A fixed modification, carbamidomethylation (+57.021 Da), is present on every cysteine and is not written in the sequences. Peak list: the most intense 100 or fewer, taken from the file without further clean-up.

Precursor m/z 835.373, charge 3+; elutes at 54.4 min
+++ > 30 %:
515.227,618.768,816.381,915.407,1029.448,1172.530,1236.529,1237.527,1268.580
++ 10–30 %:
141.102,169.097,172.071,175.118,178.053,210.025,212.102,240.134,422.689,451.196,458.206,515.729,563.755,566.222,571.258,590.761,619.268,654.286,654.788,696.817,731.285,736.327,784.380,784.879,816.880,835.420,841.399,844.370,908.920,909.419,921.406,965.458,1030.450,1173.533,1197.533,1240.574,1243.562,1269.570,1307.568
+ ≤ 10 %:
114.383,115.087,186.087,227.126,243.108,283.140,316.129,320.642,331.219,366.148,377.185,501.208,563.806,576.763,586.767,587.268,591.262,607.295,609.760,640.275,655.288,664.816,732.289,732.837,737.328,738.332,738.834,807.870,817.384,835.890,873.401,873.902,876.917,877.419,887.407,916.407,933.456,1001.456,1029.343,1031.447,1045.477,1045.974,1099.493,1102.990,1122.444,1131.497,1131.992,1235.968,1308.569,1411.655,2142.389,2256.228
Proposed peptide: RGNAGDCLANPAAPW[Dioxidation]GQGIDM[Oxidation]ER
Conf.: 0.90
Chemical formula: C101H158N34O37S2
Matched intensity: 73%
Cleavages seen: 13 of 22
Residues whose order the peaks leave open: R1-D6, P14-W15, G16-Q17, G18-I19, M21-E22
What each peak is:
b10 1029.448
y10 1236.529
y10 2+ 618.768
y10-CH4SO 1172.530
b9 915.407
y10 M+1 1237.527
b13 1268.580
a8 816.381
b10 2+ 515.227
PA internal 169.097
PAA internal 240.134
b10 M+1 1030.450
y11 1307.568
b8 844.370
GN internal 172.071
b7 731.285
b11 2+ 563.755
y10-CH4SO M+1 1173.533
PA-CO internal 141.102
b6 571.258
y10 2+ M+1 619.268
y6 736.327
b12-NH3 2+ 590.761
a13 1240.574
y11-CH4SO 1243.562
y4 566.222
y1 175.118
NP internal 212.102
b10 2+ M+1 515.729
y8 921.406
y11 2+ 654.286
y3 451.196
b12 1197.533
y11 2+ M+1 654.788
b9 2+ 458.206
b8 2+ 422.689
ANP internal 283.140
b9 M+1 916.407
NA internal 186.087
PW[Dioxidation]GQ internal 501.208
PW[Dioxidation] internal 316.129
y13 2+ 738.332
y11 M+1 1308.569
y13-CH4SO 1411.655
b12-NH3 2+ M+1 591.262
GNA internal 243.108
a10 1001.456
b7 2+ 366.148
b7 M+1 732.289
y10-H2O 2+ 609.760
y6 M+1 737.328
y16 2+ 887.407
y13 2+ M+1 738.834
y10-CH4SO 2+ M+1 587.268
y9-NH3 1122.444
y10-CH4SO 2+ 586.767
y11 2+ M+2 655.288
b10 M+2 1031.447
a8 M+1 817.384

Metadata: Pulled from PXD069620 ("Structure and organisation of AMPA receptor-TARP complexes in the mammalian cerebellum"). Organism(s): Sus scrofa domesticus. Proteins were digested with trypsin. The peptide ions were fragmented by HCD; the mass spectrometer was Q Exactive Plus.